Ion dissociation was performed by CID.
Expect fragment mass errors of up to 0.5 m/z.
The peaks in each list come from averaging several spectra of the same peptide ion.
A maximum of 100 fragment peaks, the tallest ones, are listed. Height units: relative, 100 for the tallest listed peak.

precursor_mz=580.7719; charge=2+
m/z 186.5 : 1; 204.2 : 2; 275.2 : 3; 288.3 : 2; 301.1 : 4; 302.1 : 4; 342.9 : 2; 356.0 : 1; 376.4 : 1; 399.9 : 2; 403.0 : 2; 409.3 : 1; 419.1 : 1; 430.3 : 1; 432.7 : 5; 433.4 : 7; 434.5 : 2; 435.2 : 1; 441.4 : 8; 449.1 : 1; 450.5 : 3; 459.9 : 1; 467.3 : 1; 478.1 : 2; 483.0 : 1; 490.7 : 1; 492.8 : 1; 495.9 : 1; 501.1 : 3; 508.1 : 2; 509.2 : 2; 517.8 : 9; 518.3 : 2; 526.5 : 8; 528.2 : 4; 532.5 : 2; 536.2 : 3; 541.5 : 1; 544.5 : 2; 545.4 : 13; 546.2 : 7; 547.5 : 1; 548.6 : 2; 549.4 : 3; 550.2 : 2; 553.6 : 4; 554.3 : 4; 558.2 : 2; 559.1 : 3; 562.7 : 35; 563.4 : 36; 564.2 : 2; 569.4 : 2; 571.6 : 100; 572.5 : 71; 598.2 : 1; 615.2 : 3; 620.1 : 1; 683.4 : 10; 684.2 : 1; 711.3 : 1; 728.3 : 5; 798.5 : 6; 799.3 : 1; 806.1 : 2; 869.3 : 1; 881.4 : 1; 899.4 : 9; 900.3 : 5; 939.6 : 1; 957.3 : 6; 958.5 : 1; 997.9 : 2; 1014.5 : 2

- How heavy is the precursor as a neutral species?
  1159.529 Da, obtained as 2 × (m/z − 1.00728).

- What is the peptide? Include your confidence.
  C(cam)TTDHISAAGK
Match confidence: very strong

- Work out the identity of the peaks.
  {"275.2": "y3", "433.4": "y5", "683.4": "y7", "798.5": "y8", "399.9": "y8^2", "899.4": "y9", "478.1": "b4", "615.2": "b5", "728.3": "b6", "957.3": "b9", "528.2": "y6-18", "571.6": "precursor-18^2", "434.5": "y5+i", "900.3": "y9+i"}

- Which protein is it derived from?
  Aconitase-ribosomal protein bL21m fusion protein (aco2, Q9P7D4), residues 604 to 614.